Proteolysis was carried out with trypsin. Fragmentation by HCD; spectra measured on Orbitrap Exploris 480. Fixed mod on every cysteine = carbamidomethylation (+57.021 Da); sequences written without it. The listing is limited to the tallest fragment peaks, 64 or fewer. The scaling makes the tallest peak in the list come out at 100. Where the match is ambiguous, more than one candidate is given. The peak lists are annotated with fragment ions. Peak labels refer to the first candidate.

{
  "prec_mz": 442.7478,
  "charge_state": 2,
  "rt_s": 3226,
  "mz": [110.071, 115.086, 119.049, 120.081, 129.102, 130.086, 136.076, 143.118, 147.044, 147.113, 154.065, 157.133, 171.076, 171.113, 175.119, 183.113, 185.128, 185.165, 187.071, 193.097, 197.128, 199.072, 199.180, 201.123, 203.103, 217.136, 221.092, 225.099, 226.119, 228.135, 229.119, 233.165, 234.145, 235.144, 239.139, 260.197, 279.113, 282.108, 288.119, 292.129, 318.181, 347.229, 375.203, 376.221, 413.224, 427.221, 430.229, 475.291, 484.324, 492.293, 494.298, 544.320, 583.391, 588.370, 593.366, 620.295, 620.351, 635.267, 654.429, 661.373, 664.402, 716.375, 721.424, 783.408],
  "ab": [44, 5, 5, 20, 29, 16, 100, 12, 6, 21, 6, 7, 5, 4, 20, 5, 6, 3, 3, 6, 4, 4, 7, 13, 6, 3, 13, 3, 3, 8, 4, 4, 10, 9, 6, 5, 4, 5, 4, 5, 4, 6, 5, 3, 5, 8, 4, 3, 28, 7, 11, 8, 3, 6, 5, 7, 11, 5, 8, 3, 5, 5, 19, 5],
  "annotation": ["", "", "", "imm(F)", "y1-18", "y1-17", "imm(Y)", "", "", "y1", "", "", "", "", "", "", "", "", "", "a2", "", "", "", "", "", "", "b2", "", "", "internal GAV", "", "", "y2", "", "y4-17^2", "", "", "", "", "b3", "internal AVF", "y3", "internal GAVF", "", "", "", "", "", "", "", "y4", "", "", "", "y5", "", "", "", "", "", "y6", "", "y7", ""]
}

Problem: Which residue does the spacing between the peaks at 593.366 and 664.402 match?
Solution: The residue mass of alanine (A) is 71.037, which matches the gap of 71.036.

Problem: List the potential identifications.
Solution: YGAVFLSK
Confidence in the match: 0.99